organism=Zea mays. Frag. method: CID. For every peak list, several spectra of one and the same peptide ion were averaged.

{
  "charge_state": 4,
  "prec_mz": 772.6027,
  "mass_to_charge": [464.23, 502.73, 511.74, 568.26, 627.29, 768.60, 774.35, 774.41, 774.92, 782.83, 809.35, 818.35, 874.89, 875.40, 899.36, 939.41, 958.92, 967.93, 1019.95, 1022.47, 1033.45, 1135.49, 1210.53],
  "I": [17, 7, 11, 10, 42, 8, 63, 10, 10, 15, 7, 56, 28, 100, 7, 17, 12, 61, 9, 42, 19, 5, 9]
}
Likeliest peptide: ELSEHTSDVHVQSDALEGMFTFYDTTK - 90%
Formula: C134H199N33O49S
Calculated mass: 3086.3815 Da
Order taken from the database: E1-D8, V9-H10, V11-D14, D24-K27
Peak labels: 464.23 is y4, 502.73 is y8-H2O++, 511.74 is y8++, 627.29 is y5, 774.35 is y6, 782.83 is b14++, 809.35 is b15-H2O++, 818.35 is b15++, 874.89 is b16++, 875.40 is y7, 899.36 is b8, 939.41 is b17++, 958.92 is b18-H2O++, 967.93 is b18++, 1022.47 is y8, 1033.45 is b19++, 1135.49 is b10, 1210.53 is y10